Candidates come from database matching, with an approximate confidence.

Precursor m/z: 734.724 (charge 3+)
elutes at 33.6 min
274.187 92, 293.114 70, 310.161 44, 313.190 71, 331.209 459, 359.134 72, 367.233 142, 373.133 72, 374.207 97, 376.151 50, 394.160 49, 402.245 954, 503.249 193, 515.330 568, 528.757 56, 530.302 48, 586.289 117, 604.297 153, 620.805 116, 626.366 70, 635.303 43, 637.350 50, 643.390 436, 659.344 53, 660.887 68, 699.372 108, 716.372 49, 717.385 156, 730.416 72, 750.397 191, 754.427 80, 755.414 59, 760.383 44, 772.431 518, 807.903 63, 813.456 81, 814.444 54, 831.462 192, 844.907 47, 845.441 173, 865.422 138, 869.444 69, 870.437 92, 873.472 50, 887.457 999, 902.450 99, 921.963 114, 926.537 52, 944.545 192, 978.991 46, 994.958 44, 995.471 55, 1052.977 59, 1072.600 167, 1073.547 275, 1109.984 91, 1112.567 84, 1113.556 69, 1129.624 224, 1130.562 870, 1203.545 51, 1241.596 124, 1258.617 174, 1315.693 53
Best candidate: VKPIYETLQGWDEQIAGVR - very high
Modifications: none; Calculated monoisotopic mass: 2201.1481 Da; Intensity explained: 75%; Cleavages seen: 12 of 18; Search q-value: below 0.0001; Precursor neutral mass: 2201.150 Da; Stretches of unproven order: V1-E6, V18-R19
Ions assigned: {"y2": 274.187, "internal YE": 293.114, "y3": 331.209, "internal GWD": 359.134, "internal DEQ": 373.133, "internal PIY": 374.207, "internal YET-H2O": 376.151, "internal YET": 394.160, "y4": 402.245, "internal PIYE": 503.249, "y5": 515.330, "y9-NH3²⁺": 528.757, "internal PIYET": 604.297, "y11-H2O²⁺": 620.805, "y6-NH3": 626.366, "y6": 643.390, "internal PIYETL": 717.385, "b6": 730.416, "y7-H2O": 754.427, "y7": 772.431, "b7-H2O": 813.456, "b7": 831.462, "y8-H2O": 869.444, "y8-NH3": 870.437, "y8": 887.457, "b8-H2O": 926.537, "b8": 944.545, "y17-H2O²⁺": 978.991, "b9": 1072.600, "b10": 1129.624, "y10": 1130.562, "y11-NH3": 1241.596, "y11": 1258.617, "b11": 1315.693}

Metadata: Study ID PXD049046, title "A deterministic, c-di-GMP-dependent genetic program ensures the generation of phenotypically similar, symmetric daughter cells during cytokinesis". Organism: Myxococcus xanthus. Digested with trypsin. MS/MS on Orbitrap Exploris 480, fragmentation by HCD.